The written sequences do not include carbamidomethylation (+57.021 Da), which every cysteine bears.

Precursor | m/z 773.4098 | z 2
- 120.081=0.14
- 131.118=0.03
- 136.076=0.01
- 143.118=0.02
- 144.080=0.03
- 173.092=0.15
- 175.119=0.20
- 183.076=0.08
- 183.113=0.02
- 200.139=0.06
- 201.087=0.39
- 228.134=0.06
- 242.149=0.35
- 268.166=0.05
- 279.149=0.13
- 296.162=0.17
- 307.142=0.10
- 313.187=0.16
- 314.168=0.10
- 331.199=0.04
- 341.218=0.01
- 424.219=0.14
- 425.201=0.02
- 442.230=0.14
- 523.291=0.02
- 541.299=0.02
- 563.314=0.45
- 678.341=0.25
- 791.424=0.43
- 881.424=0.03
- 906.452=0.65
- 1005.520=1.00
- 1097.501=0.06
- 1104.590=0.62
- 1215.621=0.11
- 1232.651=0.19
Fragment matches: 175.119 -> y1 +R, 563.314 -> y5, 678.341 -> y6 +N(deam), 791.424 -> y7 +I, 906.452 -> y8 +D, 1005.520 -> y9 +V, 1104.590 -> y10 +V, 1232.651 -> y11 +Q, 201.087 -> b2 +EA, 314.168 -> b3 +L, 442.230 -> b4 +Q, 541.299 -> b5 +V, 1215.621 -> y11-NH3, 183.076 -> b2-H2O, 296.162 -> b3-H2O, 424.219 -> b4-H2O, 425.201 -> b4-NH3, 523.291 -> b5-H2O, 173.092 -> a2, 200.139 -> internal QV-CO, 228.134 -> internal QV, 242.149 -> internal LQ, 313.187 -> internal ALQ, 341.218 -> internal LQV
Plausible peptides:
  EALQVVDIN(deam)STSLR | firm, 99%
Elemental formula: C65H112N18O25
Cleavages seen: 9 of 13
Taxon: Leishmania mexicana
Residues the ladder does not order: E1-A2, S10-L13

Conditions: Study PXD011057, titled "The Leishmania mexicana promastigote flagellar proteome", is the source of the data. Sample: Leishmania mexicana MHOM/GT/2001/U1103. The study defines the protein composition of the Leishmania mexicana promastigote flagellum. Promastigotes were deflagellated by calcium shock and mechanical shearing; isolated flagella and deflagellated cell bodies were each split into detergent-soluble and detergent-insoluble fractions, and the four fractions were compared by label-free spectral index quantitation (SINQ) to find proteins enriched in each. Sample conditions: run type: fraction series; time: promastigote stage; material: deflagellated cell bodies; extract: detergent-soluble (1% octylglucoside supernatant); fraction: gel slice 3. Protein cleavage by trypsin. The instrument was Q Exactive.